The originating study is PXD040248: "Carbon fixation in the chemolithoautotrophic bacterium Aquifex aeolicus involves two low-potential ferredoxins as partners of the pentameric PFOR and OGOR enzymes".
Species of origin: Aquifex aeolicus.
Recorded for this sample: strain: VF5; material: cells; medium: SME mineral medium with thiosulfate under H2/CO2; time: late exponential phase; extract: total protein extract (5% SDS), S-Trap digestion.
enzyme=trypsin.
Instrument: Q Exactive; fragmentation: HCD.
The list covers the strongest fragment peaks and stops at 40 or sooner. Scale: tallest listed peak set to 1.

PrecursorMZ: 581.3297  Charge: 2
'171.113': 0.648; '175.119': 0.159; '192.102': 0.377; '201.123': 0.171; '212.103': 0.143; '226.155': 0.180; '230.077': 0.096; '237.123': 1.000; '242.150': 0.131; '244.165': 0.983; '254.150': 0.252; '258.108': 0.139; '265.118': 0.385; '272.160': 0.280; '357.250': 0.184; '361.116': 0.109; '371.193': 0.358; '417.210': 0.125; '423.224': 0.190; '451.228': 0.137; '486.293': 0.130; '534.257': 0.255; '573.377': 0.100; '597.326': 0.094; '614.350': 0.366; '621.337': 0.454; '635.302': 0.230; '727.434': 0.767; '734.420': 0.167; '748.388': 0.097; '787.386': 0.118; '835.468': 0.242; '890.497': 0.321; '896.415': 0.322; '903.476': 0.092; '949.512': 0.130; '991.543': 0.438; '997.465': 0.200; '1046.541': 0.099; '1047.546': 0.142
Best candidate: GITYIQEIPK
Conf.: 0.99
Formula: C54H88N12O16 | Monoisotopic mass: 1160.6441 Da | Precursor mass error: +0.6 ppm | Explained intensity: 65% | Bonds covered: 7 of 9 | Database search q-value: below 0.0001 | From protein: 4Fe-4S Mo/W bis-MGD-type domain-containing protein (aq_116, O66518) | Neutral mass: 1160.645 Da
Fragment assignments:
'171.113': 0.648 [b2]; '175.119': 0.159 [unassigned]; '192.102': 0.377 [unassigned]; '201.123': 0.171 [unassigned]; '212.103': 0.143 [unassigned]; '226.155': 0.180 [y2-H2O]; '230.077': 0.096 [unassigned]; '237.123': 1.000 [internal TY-CO]; '242.150': 0.131 [internal IQ]; '244.165': 0.983 [y2]; '254.150': 0.252 [b3-H2O]; '258.108': 0.139 [internal QE]; '265.118': 0.385 [internal TY]; '272.160': 0.280 [b3]; '357.250': 0.184 [y3]; '361.116': 0.109 [unassigned]; '371.193': 0.358 [internal IQE]; '417.210': 0.125 [b4-H2O]; '423.224': 0.190 [unassigned]; '451.228': 0.137 [unassigned]; '486.293': 0.130 [y4]; '534.257': 0.255 [internal YIQE]; '573.377': 0.100 [unassigned]; '597.326': 0.094 [y5-NH3]; '614.350': 0.366 [y5]; '621.337': 0.454 [unassigned]; '635.302': 0.230 [unassigned]; '727.434': 0.767 [y6]; '734.420': 0.167 [unassigned]; '748.388': 0.097 [unassigned]; '787.386': 0.118 [unassigned]; '835.468': 0.242 [unassigned]; '890.497': 0.321 [y7]; '896.415': 0.322 [unassigned]; '903.476': 0.092 [unassigned]; '949.512': 0.130 [unassigned]; '991.543': 0.438 [y8]; '997.465': 0.200 [unassigned]; '1046.541': 0.099 [unassigned]; '1047.546': 0.142 [unassigned]